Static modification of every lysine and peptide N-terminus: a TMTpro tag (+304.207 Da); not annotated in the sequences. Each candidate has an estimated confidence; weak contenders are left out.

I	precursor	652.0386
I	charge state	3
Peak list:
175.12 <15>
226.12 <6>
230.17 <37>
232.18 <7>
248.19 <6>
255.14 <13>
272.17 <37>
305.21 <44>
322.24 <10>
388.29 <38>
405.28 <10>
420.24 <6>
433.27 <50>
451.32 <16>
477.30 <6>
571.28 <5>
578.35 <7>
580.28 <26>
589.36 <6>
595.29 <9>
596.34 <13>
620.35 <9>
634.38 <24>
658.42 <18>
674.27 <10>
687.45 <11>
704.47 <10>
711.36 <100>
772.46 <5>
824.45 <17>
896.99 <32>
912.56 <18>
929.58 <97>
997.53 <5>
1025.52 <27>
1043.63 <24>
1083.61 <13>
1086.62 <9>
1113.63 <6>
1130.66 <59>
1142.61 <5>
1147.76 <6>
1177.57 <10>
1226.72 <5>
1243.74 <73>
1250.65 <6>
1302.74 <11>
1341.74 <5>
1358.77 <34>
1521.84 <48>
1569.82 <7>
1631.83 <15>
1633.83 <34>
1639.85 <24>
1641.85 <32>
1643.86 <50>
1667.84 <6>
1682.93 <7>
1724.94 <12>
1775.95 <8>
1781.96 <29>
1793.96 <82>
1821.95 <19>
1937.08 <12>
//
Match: QYDISNPQKPR
Confidence in the match: very strong, 99%
PTMs: only the fixed ones | Mass error: +0.5 ppm | Measured neutral mass: 1953.094 Da
Assignments:
mz,ion
175.12,y1
226.12,internal-PQ
255.14,y2-NH3
272.17,y2
305.21,intact tag
405.28,a1
433.27,b1
596.34,b2
658.42,internal-PQK
687.45,y3-NH3
704.47,y3
711.36,b3
772.46,internal-NPQK
824.45,b4
912.56,y5-NH3
929.58,y5
997.53,a6
1025.52,b6
1043.63,y6
1113.63,y7-NH3
1130.66,y7
1226.72,y8-NH3
1243.74,y8
1341.74,y9-NH3
1358.77,y9
1521.84,y10
1682.93,b9

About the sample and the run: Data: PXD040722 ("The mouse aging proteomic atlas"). Sample organism: Mus musculus. The sample: strain: C57BL/6J; genotype: wild type; mixed in run: ages 6, 15, 24 and 30 months. The enzyme used for digestion was trypsin. Acquisition was done on Orbitrap Fusion Lumos.